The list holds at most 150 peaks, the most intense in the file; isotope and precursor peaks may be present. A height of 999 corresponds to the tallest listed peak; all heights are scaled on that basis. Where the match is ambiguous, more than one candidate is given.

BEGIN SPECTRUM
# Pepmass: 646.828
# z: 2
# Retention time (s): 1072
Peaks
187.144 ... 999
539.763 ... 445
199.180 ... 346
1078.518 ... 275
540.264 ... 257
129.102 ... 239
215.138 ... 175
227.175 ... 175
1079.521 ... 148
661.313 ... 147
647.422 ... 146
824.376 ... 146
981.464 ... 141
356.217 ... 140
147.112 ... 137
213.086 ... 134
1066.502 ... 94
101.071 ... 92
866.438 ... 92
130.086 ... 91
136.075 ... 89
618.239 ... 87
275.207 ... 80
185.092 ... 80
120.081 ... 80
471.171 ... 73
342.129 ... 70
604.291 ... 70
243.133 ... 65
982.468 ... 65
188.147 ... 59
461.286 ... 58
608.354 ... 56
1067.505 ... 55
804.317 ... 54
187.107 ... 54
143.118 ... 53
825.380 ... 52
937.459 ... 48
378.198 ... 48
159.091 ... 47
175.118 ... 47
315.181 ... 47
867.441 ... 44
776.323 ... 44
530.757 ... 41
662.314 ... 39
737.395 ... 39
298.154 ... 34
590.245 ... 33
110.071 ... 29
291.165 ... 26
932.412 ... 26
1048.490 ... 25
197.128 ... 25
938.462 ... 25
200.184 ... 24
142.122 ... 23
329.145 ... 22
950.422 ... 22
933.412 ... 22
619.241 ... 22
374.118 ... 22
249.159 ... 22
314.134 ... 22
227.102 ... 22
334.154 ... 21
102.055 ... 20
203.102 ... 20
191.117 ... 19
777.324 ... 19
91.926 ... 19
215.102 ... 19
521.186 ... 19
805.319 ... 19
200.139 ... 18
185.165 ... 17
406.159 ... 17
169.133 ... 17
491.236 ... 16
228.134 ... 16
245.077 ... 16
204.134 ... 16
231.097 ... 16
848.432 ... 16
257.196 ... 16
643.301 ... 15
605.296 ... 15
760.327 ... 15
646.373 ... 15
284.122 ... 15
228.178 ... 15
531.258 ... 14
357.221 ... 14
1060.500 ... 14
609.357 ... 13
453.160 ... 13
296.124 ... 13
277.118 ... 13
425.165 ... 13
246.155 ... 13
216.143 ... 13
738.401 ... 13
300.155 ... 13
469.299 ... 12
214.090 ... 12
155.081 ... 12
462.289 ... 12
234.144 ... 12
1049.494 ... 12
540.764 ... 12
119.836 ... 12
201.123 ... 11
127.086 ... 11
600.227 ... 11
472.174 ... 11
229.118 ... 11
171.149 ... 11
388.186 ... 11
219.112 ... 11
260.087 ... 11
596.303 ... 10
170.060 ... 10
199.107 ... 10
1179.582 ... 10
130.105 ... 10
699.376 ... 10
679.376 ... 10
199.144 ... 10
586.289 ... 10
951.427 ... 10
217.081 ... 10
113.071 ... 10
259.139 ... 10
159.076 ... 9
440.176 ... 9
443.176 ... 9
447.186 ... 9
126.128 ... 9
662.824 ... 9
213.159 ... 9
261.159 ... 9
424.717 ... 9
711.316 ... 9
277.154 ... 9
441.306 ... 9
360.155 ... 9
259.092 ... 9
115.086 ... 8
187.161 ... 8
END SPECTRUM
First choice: TLPDEEFWKK
Posterior probability: 99%
Elemental formula: C61H89N13O18
Theoretical neutral mass: 1291.6449 Da
Explained intensity: 60%
Backbone bonds with an ion: 9 of 9
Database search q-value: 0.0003
Interpreted peaks:
147.112,y1
275.207,y2
461.286,y3
608.354,y4
737.395,y5
866.438,y6
981.464,y7
491.236,y7^2
1078.518,y8
539.763,y8^2
596.303,y9^2
215.138,b2
129.102,y1-H2O
130.086,y1-NH3
257.196,y2-H2O
848.432,y6-H2O
424.717,y6-H2O^2
1060.500,y8-H2O
530.757,y8-H2O^2
197.128,b2-H2O
187.144,a2
185.092,PD-CO internal
213.086,PD internal
217.081,DE-CO internal
231.097,EE-CO internal
245.077,DE internal
259.092,EE internal
277.118,EF internal
315.181,WK internal
334.154,FW internal
342.129,PDE internal
374.118,DEE internal
406.159,EEF internal
471.171,PDEE internal
521.186,DEEF internal
618.239,PDEEF internal
804.317,PDEEFW internal
102.055,immonium E
120.081,immonium F
159.091,immonium W
130.105,y1-H2O isotope
188.147,a2 isotope
214.090,PD internal isotope
216.143,b2 isotope
462.289,y3 isotope
472.174,PDEE internal isotope
531.258,y8-H2O^2 isotope
540.264,y8^2 isotope
540.764,y8^2 2nd isotope
609.357,y4 isotope
619.241,PDEEF internal isotope
738.401,y5 isotope
805.319,PDEEFW internal isotope
867.441,y6 isotope
982.468,y7 isotope
1079.521,y8 isotope

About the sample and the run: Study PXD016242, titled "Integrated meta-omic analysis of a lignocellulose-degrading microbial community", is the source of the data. A cellulose-degrading, methane-producing microbial consortium (SEM1b) enriched from a biogas reactor was grown on spruce cellulose and sampled over its life cycle at eight time points in triplicate flasks. Metaproteomics, with metatranscriptomics and metabolomics, was used to estimate absolute protein and RNA levels and protein-to-RNA ratios per population over time. Sample conditions: organism: SEM1b microbial consortium (Ruminiclostridium thermocellum, Coprothermobacter proteolyticus, Methanothermobacter thermautotrophicus and others); material: cells from culture; medium: spruce cellulose medium; time: 18 h. Enzymatic digestion was performed using trypsin. MS/MS on Q Exactive, fragmentation by HCD.